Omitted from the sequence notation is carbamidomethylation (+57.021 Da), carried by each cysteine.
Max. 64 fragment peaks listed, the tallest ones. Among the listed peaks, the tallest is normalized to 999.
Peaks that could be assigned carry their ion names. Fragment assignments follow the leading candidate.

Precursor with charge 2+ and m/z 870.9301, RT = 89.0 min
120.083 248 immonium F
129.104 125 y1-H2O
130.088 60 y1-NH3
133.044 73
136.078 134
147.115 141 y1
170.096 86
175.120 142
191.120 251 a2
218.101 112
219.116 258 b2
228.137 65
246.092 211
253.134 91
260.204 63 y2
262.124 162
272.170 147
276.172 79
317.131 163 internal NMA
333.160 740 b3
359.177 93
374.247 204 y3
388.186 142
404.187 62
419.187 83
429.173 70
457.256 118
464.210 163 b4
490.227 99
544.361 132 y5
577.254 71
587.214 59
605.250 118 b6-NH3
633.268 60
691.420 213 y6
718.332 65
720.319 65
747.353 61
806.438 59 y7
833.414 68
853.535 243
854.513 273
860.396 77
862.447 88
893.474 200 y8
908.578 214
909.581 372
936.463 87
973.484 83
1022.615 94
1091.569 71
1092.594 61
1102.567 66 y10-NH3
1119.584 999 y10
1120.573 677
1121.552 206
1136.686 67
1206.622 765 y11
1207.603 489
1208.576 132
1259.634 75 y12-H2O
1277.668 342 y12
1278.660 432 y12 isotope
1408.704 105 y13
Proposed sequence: AFNMASPESDFGINLK (confidence 99%)
Molecular formula: C77H117N19O25S | Monoisotopic mass: 1739.8189 Da | Mass error: +15.4 ppm | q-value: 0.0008 | Protein: Neuroblast differentiation-associated protein AHNAK (AHNAK, Q09666) | Location: 5547-5562 | Organism: Homo sapiens | Order not fixed by the main ion series: A1-F2, P7-E8, G12-I13

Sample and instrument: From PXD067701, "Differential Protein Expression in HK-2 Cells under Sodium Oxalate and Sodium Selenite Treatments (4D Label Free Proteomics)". Organism(s): Homo sapiens. Urea lysis, FASP trypsin digestion; nanoLC (EASY nLC 1200, 30 cm C18, 150 min gradient) on Q Exactive HF-X, data-dependent acquisition, HCD top 60. Sample details: strain: HK-2; material: cells. The peptides result from digestion with trypsin. MS/MS fragmentation: HCD.